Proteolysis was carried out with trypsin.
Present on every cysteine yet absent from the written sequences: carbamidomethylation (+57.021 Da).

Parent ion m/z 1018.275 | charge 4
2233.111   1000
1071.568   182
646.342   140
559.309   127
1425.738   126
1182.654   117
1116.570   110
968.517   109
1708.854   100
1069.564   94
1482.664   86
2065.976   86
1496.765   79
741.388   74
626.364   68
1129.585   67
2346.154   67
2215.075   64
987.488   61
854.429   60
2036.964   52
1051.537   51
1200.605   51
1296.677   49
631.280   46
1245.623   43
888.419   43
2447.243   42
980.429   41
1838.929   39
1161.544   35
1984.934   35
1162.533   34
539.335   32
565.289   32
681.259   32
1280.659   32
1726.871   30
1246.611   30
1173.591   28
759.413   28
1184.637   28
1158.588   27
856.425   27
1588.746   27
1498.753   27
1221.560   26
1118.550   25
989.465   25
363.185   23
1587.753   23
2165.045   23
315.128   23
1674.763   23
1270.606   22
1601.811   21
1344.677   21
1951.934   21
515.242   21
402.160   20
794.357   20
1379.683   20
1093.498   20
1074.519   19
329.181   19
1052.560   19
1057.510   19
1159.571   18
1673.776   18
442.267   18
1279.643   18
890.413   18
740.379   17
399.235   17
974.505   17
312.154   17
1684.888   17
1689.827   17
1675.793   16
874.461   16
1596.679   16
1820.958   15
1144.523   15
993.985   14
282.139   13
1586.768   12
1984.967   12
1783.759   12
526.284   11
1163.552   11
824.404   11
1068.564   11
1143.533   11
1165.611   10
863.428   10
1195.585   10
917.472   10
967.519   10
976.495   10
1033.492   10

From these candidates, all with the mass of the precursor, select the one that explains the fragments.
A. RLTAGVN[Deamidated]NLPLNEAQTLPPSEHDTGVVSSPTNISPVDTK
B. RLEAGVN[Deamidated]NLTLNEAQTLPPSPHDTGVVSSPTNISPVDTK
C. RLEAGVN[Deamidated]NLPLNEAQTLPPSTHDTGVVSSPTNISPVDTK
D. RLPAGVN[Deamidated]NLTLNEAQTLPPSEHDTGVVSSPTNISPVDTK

The answer is B.

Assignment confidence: 95%
Ion assignments: 312.15 [internal PVD] | 315.13 [internal NEA] | 329.18 [internal NLT] | 363.19 [y3] | 399.24 [b3] | 442.27 [internal NLTL] | 526.28 [b10-H2O++] | 559.31 [y5] | 626.36 [b6] | 631.28 [internal PPSPHD] | 646.34 [y6] | 740.38 [b14-NH3++] | 741.39 [b7] | 759.41 [y7] | 854.43 [b16-H2O++] | 856.43 [y8-NH3] | 863.43 [b16++] | 968.52 [b9] | 974.51 [y9] | 1051.54 [b10-H2O] | 1069.56 [b10] | 1071.57 [y10] | 1116.57 [y22++] | 1158.59 [y11] | 1165.61 [b11-NH3] | 1182.65 [b11] | 1245.62 [y12] | 1279.64 [b12-NH3] | 1296.68 [b12] | 1344.68 [y13] | 1425.74 [b13] | 1496.77 [b14] | 1601.81 [y16] | 1708.85 [b16-NH3] | 1820.96 [b17-H2O] | 1838.93 [b17] | 2215.08 [y22-NH3]